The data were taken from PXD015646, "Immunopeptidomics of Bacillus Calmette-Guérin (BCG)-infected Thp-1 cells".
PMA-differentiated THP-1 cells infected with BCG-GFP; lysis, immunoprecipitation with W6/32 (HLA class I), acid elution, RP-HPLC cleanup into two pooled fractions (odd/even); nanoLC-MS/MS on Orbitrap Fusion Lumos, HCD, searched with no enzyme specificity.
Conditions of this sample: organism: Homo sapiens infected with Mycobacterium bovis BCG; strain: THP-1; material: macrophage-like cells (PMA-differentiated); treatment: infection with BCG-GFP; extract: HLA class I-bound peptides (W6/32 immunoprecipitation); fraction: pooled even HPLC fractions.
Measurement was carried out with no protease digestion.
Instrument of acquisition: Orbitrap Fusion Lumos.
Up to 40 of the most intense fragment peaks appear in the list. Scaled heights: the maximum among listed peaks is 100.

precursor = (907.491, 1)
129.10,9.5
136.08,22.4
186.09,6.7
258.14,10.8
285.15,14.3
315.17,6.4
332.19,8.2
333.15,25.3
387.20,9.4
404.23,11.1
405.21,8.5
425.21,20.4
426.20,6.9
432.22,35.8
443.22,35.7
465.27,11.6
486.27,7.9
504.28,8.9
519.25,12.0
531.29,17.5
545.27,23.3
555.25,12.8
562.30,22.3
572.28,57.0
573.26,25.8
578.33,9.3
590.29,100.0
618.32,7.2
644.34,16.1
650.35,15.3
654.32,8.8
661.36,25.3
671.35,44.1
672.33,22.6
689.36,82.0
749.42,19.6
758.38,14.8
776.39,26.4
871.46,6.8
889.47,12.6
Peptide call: SAVGQFVSL, 0.99
Matched intensity: 76%
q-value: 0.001
Source protein: Transcription factor IIIB 90 kDa subunit (BRF1, Q92994)
Location: 52-60
Residues the ladder does not order: S1-A2
Assigned peaks:
ion	m/z
GQ internal	186.09
b(3)	258.14
VGQ internal	285.15
b(4)	315.17
GQF internal	333.15
b(5)-H2O	425.21
b(5)-NH3	426.20
VGQF internal	432.22
b(5)	443.22
y(4)	465.27
a(6)	562.30
b(6)-H2O	572.28
b(6)-NH3	573.26
b(6)	590.29
y(6)	650.35
a(7)	661.36
b(7)-H2O	671.35
b(7)-NH3	672.33
b(7)	689.36
y(7)	749.42
b(8)-H2O	758.38
b(8)	776.39
precursor-H2O	889.47